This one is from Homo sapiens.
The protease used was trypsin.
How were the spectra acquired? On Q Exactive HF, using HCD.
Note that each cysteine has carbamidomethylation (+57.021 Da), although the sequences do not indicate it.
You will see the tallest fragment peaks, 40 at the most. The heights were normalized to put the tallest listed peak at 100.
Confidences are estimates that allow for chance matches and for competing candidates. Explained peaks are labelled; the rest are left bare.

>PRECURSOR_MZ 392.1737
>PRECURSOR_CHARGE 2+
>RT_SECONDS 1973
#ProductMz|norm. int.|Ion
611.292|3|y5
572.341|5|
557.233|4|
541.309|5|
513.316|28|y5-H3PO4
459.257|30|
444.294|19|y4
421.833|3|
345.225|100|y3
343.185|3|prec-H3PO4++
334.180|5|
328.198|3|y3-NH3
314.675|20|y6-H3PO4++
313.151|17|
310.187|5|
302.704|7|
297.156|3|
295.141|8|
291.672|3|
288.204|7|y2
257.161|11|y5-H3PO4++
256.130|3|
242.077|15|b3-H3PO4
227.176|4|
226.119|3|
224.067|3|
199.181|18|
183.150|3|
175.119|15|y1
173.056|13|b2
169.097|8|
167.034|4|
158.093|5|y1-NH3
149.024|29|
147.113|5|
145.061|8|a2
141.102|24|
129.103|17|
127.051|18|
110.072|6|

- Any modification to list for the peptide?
  Yep: phosphorylation on S3.

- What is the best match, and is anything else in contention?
  GDS(+79.97)VGLR
Estimated confidence: 99%

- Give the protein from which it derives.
  Tight junction protein 2 (TJP2, Q9UDY2), residues 518 to 524; number of other genes with the same peptide: 1.